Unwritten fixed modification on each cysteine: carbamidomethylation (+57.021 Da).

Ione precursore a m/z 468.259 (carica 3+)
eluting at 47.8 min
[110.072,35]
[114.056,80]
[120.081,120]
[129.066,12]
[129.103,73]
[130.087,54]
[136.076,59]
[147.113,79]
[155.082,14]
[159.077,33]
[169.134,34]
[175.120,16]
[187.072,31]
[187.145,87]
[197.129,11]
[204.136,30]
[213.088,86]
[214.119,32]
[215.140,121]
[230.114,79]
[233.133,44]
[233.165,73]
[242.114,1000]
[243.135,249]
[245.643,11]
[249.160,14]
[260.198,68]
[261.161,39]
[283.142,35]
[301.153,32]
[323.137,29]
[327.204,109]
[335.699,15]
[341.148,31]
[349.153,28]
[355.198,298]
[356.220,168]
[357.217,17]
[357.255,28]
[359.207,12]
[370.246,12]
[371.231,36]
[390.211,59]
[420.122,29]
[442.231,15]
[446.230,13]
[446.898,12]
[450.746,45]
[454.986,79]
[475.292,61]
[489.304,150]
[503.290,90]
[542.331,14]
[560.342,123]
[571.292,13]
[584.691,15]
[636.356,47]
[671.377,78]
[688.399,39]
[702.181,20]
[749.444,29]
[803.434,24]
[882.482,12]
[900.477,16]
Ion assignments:
- 120.081: Imm-F
- 129.103: y_1-H2O
- 130.087: y_1-NH3
- 147.113: y_1
- 215.140: a_2
- 243.135: b_2
- 260.198: y_2
- 283.142: int(QAT-H2O)
- 301.153: int(QAT)
- 335.699: y_6-H2O++
- 341.148: int(PDQ)
- 356.220: b_3
- 370.246: y_3-H2O
- 371.231: y_3-NH3
- 442.231: y_8-NH3++
- 450.746: y_8++
- 475.292: a_4
- 489.304: y_4
- 503.290: b_4
- 542.331: y_5-H2O
- 560.342: y_5
- 671.377: y_6-NH3
- 688.399: y_6
- 803.434: y_7
- 882.482: y_8-H2O
- 900.477: y_8
Top candidate: LELFPDQATQLK
Reliability: 0.99
Chemical formula: C64H103N15O20
Source protein: Mediator of RNA polymerase II transcription subunit 14 (MED14, O60244)
Protein positions: 1322-1333

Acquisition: Sample from Homo sapiens. The peptides come from proteins digested with trypsin. MS2 fragmentation method: HCD.